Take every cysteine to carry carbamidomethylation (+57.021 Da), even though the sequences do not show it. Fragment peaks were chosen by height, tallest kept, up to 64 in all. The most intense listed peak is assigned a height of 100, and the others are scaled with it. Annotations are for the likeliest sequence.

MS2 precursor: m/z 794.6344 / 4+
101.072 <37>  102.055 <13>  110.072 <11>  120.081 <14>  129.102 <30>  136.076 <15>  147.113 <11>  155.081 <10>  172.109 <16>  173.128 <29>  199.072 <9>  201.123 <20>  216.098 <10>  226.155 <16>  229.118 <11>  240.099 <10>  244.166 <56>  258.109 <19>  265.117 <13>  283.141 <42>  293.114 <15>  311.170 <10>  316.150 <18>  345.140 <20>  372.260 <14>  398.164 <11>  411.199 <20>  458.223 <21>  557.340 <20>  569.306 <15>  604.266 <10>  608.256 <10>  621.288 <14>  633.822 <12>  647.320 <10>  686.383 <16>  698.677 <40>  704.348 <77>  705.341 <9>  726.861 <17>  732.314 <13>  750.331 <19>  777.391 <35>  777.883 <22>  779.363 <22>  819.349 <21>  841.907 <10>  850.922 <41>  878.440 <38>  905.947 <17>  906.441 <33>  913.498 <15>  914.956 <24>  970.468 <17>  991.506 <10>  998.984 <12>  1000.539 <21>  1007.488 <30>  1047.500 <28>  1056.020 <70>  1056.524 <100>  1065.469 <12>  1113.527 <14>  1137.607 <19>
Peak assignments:
* 101.07 = immonium Q
* 102.06 = immonium E
* 110.07 = immonium H
* 120.08 = immonium F
* 129.10 = y1-H2O
* 136.08 = immonium Y
* 147.11 = y1
* 155.08 = internal-PG
* 173.13 = a2
* 201.12 = b2
* 216.10 = internal-SQ
* 226.16 = y2-H2O
* 229.12 = internal-ID
* 240.10 = internal-QE-H2O
* 244.17 = y2
* 258.11 = internal-QE
* 265.12 = internal-EY-CO
* 283.14 = internal-PGQ
* 293.11 = internal-EY
* 311.17 = b3-H2O
* 316.15 = internal-SID
* 345.14 = internal-SQE
* 372.26 = y3
* 398.16 = internal-DPGQ
* 411.20 = internal-PGQQ
* 458.22 = b4
* 557.34 = y5
* 569.31 = y10^2
* 604.27 = b5-NH3
* 621.29 = b5
* 633.82 = y11^2
* 686.38 = y6
* 704.35 = y18^3
* 726.86 = y12^2
* 732.31 = b6-H2O
* 750.33 = b6
* 777.39 = y13^2
* 819.35 = b7-H2O
* 841.91 = y14-H2O^2
* 850.92 = y14^2
* 905.95 = y15-H2O^2
* 906.44 = y15-NH3^2
* 913.50 = y8
* 914.96 = y15^2
* 970.47 = y16-NH3^2
* 998.98 = y17-NH3^2
* 1000.54 = y9
* 1007.49 = y17^2
* 1047.50 = y18-NH3^2
* 1056.02 = y18^2
* 1056.52 = y18^2 isotope
* 1065.47 = b9
* 1113.53 = y19^2
* 1137.61 = y10
Putative peptide: LSQEYESIDPGQQFTWEHSNLEANKPK
Estimated probability: 0.90
Matched intensity: 87%
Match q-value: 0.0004
Observed mass: 3174.508 Da
Stretches of unproven order: L1-S2, Q3-E4, S7-I8, G11-Q12, N20-L21, A23-N24

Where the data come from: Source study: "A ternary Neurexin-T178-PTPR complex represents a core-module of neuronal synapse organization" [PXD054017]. Species listed for the study: Mus musculus and Rattus norvegicus. enzyme=trypsin.